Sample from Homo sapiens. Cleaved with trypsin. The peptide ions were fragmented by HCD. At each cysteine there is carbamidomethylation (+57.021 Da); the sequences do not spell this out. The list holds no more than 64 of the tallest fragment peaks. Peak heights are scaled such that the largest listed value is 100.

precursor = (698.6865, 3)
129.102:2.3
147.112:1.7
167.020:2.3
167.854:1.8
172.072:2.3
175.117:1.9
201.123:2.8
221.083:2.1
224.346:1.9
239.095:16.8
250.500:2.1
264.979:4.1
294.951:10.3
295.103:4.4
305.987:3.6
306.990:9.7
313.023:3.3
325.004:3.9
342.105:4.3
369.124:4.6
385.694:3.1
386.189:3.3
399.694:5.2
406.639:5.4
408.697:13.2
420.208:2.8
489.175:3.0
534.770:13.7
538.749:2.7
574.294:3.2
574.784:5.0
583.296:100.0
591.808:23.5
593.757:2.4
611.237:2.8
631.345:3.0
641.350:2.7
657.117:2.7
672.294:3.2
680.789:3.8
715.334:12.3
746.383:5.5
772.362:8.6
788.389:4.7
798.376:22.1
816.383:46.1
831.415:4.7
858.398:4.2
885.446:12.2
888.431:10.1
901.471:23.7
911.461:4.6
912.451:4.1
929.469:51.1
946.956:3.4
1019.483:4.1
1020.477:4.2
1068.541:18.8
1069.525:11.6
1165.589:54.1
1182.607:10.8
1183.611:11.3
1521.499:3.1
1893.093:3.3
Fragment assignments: 129.10 y1-H2O, 147.11 y1, 201.12 internal LS, 386.19 y7^2+, 399.69 b7-H2O^2+, 408.70 b7^2+, 420.21 y4, 534.77 y10^2+, 574.29 y11-H2O^2+, 574.78 y11-NH3^2+, 583.30 y11^2+, 672.29 y6, 715.33 b6, 788.39 a7, 798.38 b7-H2O, 816.38 b7, 858.40 y8, 901.47 a8, 911.46 b8-H2O, 912.45 b8-NH3, 929.47 b8, 1068.54 y10, 1165.59 y11
Suggested sequence: SRLDENTIPPLSVHDASDK
Probability: 0.99
Other candidates: none in contention
Precursor mass error: -0.6 ppm
Matched intensity: 64%
Protein match: ATP-binding cassette sub-family C member 11 (ABCC11, Q96J66)
Location: 110-128
Measured neutral mass: 2093.038 Da
Stretches of unproven order: S1-N6, P10-L11, H14-D15, A16-D18